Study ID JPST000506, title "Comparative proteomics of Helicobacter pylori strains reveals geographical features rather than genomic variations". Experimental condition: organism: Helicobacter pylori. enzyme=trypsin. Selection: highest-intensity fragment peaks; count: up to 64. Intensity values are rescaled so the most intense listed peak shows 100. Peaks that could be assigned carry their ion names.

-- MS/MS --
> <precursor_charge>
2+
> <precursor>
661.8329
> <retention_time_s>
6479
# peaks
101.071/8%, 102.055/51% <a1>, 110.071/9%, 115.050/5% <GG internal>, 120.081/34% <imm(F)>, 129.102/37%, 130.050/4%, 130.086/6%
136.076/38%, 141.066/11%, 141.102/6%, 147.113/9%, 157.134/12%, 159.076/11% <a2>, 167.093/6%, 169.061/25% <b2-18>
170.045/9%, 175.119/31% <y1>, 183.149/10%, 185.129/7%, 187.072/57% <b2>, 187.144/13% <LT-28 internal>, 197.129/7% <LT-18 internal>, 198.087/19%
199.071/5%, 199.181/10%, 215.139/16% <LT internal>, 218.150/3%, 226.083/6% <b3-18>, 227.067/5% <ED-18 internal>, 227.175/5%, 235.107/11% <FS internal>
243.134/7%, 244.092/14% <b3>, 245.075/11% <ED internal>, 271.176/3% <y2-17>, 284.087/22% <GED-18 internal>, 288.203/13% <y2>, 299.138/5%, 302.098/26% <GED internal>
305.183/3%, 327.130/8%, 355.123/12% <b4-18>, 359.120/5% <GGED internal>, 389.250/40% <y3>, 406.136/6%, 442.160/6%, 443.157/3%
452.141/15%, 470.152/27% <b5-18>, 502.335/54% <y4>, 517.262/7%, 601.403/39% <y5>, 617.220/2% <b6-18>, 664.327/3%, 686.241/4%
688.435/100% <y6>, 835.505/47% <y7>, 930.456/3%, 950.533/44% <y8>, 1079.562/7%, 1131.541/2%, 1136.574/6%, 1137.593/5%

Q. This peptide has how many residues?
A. Residues: 12.

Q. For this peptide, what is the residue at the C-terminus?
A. R = arginine.

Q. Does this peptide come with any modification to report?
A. No, there is none to report.

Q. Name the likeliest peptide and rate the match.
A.
1. EGGEDFSVLTLR - almost certain, 99%

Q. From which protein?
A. Tetratricopeptide repeat protein (F7218_03780, A0A7K1NZZ4, Helicobacter pylori), residues 32 to 43; the same sequence is also encoded elsewhere (other genes: 34).